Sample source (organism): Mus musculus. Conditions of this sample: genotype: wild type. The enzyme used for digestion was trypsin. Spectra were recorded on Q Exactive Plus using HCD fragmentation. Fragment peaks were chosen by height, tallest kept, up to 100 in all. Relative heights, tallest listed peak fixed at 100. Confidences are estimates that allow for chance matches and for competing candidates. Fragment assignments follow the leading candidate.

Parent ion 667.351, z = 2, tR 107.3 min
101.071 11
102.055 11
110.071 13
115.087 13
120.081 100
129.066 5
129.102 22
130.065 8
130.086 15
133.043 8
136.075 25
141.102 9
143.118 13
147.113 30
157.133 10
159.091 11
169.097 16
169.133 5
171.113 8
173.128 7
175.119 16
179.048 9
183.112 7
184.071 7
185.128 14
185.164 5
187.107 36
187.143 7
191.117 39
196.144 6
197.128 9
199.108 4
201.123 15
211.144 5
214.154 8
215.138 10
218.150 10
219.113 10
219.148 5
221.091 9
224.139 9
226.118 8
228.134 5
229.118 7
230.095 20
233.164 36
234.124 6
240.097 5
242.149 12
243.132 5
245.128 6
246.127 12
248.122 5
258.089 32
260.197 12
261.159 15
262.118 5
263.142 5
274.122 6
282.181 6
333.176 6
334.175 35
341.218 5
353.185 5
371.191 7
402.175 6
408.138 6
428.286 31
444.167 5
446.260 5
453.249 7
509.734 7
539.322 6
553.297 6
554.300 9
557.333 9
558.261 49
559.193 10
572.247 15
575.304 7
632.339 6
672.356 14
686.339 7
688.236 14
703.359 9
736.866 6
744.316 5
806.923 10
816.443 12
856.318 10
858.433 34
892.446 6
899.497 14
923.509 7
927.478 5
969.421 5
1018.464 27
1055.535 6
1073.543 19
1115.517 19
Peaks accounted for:
- 120.081: F immonium
- 233.164: a2
- 147.113: y1
- 129.102: y1-H2O
- 1073.543: y9
- 130.086: y1-NH3
- 261.159: b2
- 201.123: y2-NH3
- 816.443: y7
- 101.071: Q immonium
- 102.055: E immonium
- 218.150: y2
- 703.359: y6
- 575.304: y5
- 371.191: int. LEQ
- 686.339: y6-NH3
- 333.176: y3
- 1055.535: y9-H2O
- 446.260: y4
- 927.478: y8-NH3
Candidates, best first: {"FLEQLQELDAK": 0.99}
Molecular formula: C60H96N14O20 | Calculated monoisotopic mass: 1332.6925 Da | Intensity explained: 28% | Bond coverage: 8 of 10 | Species: Mus musculus | Stretches of unproven order: F1-L2, E3-Q4
Likely co-fragmented peptide: AFPC[+57.0215]WDEPAIK (2+), giving b2 219.113, y2 260.197, y4 428.286, y6 672.356, y7 858.433, y8 1018.464, y9 1115.517